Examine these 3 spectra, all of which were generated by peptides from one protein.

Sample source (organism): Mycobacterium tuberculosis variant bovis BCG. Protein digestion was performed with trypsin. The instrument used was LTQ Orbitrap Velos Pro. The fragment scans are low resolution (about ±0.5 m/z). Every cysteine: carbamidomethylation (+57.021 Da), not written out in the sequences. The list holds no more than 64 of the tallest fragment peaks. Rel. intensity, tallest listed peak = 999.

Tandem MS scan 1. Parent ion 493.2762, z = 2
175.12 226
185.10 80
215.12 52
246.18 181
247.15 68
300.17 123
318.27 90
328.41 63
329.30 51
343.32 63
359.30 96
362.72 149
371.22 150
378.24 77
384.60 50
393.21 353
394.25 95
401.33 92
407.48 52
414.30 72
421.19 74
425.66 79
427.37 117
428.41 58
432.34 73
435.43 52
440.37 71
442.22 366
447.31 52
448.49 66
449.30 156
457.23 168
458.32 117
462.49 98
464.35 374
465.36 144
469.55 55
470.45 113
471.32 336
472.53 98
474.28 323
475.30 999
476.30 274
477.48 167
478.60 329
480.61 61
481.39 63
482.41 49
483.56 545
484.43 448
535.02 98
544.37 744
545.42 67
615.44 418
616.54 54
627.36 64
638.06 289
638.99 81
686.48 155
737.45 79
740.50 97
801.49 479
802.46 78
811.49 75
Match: LADAAGQLAR - 0.99
Peak identities:
175.12  y1
246.18  y2
359.30  y3
544.37  y5
615.44  y6
686.48  y7
801.49  y8
401.33  y8++
185.10  b2
300.17  b3
371.22  b4
442.22  b5
627.36  b7
740.50  b8
811.49  b9
481.39  b6-H2O
343.32  a4
414.30  a5
545.42  y5 isotope
616.54  y6 isotope
802.46  y8 isotope

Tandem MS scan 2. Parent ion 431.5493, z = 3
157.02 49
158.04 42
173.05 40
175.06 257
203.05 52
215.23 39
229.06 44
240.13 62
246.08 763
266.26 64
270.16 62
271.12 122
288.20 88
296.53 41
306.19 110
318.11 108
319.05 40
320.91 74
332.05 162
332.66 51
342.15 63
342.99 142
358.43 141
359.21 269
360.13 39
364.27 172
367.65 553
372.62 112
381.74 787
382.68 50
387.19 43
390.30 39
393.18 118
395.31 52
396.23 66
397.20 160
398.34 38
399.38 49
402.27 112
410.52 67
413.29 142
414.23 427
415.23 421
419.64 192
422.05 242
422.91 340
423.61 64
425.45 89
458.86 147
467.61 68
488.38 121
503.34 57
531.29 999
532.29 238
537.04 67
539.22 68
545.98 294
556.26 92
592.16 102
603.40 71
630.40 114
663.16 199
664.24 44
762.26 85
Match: SDDHHAVTAALR - 0.99
Peak identities:
175.06  y1
288.20  y2
359.21  y3
531.29  y5
630.40  y6
419.64  y8++
488.38  y9++
545.98  y10++
364.27  y10+++
603.40  y11++
203.05  b2
318.11  b3
592.16  b5
296.53  b5++
663.16  b6
332.05  b6++
762.26  b7
381.74  b7++
503.34  b10++
270.16  y2-H2O
271.12  y2-NH3
372.62  b7-H2O++
458.86  b9-H2O++
360.13  y3 isotope
532.29  y5 isotope
664.24  b6 isotope

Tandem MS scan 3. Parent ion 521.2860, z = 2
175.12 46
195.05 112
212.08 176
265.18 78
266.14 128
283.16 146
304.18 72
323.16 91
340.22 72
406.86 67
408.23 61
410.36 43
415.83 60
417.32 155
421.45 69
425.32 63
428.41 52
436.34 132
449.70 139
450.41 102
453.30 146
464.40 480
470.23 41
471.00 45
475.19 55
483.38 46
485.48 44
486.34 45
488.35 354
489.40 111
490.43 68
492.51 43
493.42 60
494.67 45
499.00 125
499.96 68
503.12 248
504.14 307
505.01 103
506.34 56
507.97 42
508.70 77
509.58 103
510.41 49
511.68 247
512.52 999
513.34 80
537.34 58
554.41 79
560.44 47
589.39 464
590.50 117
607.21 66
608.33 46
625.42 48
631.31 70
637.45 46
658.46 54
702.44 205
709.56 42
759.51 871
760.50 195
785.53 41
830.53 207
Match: NPAGLTAIER - 0.99
Peak identities:
175.12  y1
304.18  y2
417.32  y3
488.35  y4
589.39  y5
702.44  y6
759.51  y7
830.53  y8
415.83  y8++
464.40  y9++
212.08  b2
283.16  b3
340.22  b4
453.30  b5
554.41  b6
625.42  b7
195.05  b2-NH3
265.18  b3-H2O
266.14  b3-NH3
323.16  b4-NH3
436.34  b5-NH3
537.34  b6-NH3
425.32  a5
512.52  precursor-H2O++
489.40  y4 isotope
590.50  y5 isotope
760.50  y7 isotope

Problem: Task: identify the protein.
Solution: Uncharacterized protein ORF4 (ORF4, Q9XB10).

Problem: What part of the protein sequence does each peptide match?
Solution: SDDHHAVTAALR (121-132), NPAGLTAIER (441-450), LADAAGQLAR (600-609).

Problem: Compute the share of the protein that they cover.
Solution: Residues covered: 32; residues in the protein: 945; coverage: 3%.